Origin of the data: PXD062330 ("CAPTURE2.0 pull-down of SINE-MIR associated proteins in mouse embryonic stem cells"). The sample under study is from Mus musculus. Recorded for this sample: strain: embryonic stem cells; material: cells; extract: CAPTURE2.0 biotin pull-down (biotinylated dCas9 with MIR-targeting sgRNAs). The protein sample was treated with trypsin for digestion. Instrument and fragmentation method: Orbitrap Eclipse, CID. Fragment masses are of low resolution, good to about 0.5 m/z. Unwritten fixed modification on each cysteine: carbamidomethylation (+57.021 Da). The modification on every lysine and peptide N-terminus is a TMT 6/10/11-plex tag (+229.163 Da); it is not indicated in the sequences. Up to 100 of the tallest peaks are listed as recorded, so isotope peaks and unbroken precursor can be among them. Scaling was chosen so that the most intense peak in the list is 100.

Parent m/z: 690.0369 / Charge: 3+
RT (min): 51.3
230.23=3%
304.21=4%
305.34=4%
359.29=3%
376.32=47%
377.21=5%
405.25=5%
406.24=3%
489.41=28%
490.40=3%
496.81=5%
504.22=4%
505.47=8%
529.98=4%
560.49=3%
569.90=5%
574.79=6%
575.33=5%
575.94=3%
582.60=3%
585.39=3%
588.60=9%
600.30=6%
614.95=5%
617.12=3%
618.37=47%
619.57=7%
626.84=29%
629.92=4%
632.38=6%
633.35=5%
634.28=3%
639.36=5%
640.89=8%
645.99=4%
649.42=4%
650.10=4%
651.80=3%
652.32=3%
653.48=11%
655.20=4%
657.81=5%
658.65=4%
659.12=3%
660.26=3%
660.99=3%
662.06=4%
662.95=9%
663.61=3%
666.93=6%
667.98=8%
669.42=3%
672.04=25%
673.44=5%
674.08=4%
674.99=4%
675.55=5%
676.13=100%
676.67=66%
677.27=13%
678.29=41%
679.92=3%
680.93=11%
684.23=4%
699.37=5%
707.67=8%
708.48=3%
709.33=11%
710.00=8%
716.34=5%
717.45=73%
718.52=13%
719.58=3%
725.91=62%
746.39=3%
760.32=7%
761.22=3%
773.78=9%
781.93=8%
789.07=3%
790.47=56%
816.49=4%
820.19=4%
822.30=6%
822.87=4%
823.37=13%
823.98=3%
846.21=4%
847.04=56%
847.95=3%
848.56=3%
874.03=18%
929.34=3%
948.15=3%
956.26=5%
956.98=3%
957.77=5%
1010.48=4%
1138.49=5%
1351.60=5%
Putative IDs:
#1 SQDAESYQNVVELK 99%
Calculated mass: 2067.0890 Da | Precursor mass error: -0.1 ppm | Share of listed intensity explained: 52% | Bonds covered: 8 of 13 | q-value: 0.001 | Protein match: Paternally-expressed gene 3 protein (Peg3, Q3URU2)
Peak annotations: b10^2+ (676.13), y4 (717.45), b11^2+ (725.91), b13^2+ (847.04), b12^2+ (790.47), y3 (618.37), y1 (376.32), b9^2+ (626.84), y2 (489.41), y4 isotope (718.52), b7^2+ (505.47), y3 isotope (619.57), b5 (760.32), b10 (1351.60), y1 isotope (377.21), b8 (1138.49), y7^2+ (529.98), b7 (1010.48), y5 (816.49), y2 isotope (490.40), b5 isotope (761.22)